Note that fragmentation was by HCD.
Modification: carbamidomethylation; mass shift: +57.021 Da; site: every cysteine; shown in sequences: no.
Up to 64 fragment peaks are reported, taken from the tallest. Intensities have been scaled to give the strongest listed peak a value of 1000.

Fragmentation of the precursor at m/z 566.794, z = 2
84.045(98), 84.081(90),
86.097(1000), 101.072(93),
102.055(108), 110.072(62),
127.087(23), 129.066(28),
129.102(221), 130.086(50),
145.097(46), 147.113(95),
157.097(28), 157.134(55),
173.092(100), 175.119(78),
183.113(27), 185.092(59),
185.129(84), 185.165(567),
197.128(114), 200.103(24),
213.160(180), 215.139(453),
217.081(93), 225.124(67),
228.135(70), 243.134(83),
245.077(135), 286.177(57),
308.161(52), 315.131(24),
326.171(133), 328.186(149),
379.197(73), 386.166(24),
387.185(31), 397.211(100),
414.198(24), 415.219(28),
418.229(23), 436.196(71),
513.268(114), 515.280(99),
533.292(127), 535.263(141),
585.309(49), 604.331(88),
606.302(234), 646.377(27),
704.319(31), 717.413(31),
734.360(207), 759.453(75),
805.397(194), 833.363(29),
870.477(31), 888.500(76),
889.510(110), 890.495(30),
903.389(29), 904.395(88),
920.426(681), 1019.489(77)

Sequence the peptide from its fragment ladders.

Precursor m/z 566.794 at 2+ works out to 1131.573 Da neutral mass.

y fragments, read from the C-terminus, starting with one water and one proton (19.018):
y1 175.119: +156.101 = R
y3 436.196: +261.077 = perhaps C(+57.02) + T, or M(+15.99) + N (order unknown)
y4 535.263: +99.067 = V
y5 606.302: +71.039 = A
y6 734.360: +128.058 = Q
y7 805.397: +71.037 = A
y8 920.426: +115.029 = D
y9 1019.489: +99.063 = V
Intact peptide (MH+) less the final y ion: 113.09 = L/I

The b series goes from the N-terminus, and its starting value is a proton (1.007):
b2 213.160: +212.153 = perhaps L/I + V (order unknown)
b3 328.186: +115.026 = D

Together the steps give LVDAQAV[261.077]R, with each open stretch written as its mass. L stands for leucine or isoleucine, which have the same mass.

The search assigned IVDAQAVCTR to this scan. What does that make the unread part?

The gap of 261.077 is C[+57.0215]T, calculated 261.078.
Total: 1131.571 Da calculated, 1131.573 Da from the precursor.

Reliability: secure
Marked peaks:
m/z 86.097: imm. L/I
m/z 920.426: y8
m/z 185.165: a2
m/z 606.302: y5
m/z 734.360: y6
m/z 805.397: y7
m/z 213.160: b2
m/z 328.186: b3
m/z 535.263: y4
m/z 84.045: imm. Q-NH3
m/z 101.072: imm. Q
m/z 175.119: y1
m/z 1019.489: y9
m/z 436.196: y3
m/z 903.389: y8-NH3
m/z 414.198: internal VDAQ
m/z 315.131: internal DAQ
m/z 386.166: internal DAQA
m/z 200.103: internal AQ